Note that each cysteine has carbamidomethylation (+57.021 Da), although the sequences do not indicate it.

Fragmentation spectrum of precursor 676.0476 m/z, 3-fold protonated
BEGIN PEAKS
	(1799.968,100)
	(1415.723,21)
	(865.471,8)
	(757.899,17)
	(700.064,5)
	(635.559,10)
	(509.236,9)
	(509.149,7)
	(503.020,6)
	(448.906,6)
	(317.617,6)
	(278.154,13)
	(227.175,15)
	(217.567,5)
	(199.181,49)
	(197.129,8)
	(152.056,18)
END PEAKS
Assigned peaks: 197.129 internal-VP, 199.181 a2, 227.175 b2, 278.154 y2, 757.899 y13^2, 1415.723 y12, 1799.968 y16
Match: LLATLVPGRDIEEVEIMK
Estimated confidence: low, 60%

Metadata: Source species: Caenorhabditis elegans. Digested with trypsin. Data acquired on Q Exactive. Multiply charged fragments may be listed at their singly charged m/z, since the data were charge-deconvoluted.